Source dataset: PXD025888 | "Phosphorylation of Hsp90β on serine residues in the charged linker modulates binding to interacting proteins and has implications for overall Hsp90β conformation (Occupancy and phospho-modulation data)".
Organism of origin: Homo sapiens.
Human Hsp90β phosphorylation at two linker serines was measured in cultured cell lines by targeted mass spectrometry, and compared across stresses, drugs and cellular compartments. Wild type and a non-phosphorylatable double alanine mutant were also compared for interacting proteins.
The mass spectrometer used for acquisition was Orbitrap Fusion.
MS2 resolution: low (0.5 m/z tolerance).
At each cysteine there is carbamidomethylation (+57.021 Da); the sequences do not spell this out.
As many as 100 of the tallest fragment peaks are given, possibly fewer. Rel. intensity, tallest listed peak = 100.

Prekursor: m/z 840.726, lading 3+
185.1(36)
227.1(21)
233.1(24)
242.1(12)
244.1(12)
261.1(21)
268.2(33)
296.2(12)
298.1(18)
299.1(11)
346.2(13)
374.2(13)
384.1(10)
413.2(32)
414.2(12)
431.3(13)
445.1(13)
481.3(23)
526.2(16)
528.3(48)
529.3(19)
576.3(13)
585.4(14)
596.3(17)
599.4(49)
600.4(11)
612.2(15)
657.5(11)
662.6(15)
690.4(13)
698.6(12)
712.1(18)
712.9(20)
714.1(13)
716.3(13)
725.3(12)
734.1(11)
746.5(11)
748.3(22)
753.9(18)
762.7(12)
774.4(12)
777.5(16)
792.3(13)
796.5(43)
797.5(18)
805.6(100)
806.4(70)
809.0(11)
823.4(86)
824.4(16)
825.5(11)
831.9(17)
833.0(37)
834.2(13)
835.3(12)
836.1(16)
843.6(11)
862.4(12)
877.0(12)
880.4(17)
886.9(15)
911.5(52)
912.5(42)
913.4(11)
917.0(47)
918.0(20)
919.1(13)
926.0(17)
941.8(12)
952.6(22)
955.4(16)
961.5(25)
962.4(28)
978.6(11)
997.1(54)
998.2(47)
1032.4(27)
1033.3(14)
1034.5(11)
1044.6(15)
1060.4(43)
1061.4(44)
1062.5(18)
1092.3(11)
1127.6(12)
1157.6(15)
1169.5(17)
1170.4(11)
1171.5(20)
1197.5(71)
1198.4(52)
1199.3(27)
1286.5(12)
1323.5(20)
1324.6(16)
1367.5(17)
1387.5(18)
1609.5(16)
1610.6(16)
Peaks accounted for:
| m/z | ion |
|---|---|
| 268.2 | y2+ |
| 296.2 | a2+ |
| 413.2 | y3-H2O+ |
| 414.2 | y3-H2O+ 13C |
| 431.3 | y3+ |
| 528.3 | y4+ |
| 529.3 | y4+ 13C |
| 599.4 | y5+ |
| 600.4 | y5+ 13C |
| 662.6 | y13++ |
| 716.3 | b5+ |
| 748.3 | b12++ |
| 796.5 | b13-H2O++ or y8-H2O+ |
| 805.6 | b13++ |
| 911.5 | y9+ |
| 917.0 | b16-H2O++ |
| 926.0 | b16++ |
| 961.5 | b17++ |
| 997.1 | b18++ |
| 1060.4 | b8+ |
| 1169.5 | a9+ |
| 1197.5 | b9+ |
| 1198.4 | b9+ 13C |
Putative peptide: YCR(+10)PESQEHPEADPGSAAPYLK(+8)
P(correct): 99%
Modifications: a heavy SILAC label on R3 and a heavy SILAC label on K22 | Calculated monoisotopic mass: 2519.1506 Da | Matched intensity: 36% | Cleavages seen: 10 of 21 | From protein: Signal transducer and activator of transcription 3 (STAT3, P40763) | Residues: 686-707 | Protein's organism: Homo sapiens | Measured neutral mass: 2519.156 Da | Order not shown by the fragments: Y1-E5, S6-E8, P10-A12, P14-S16, L21-K22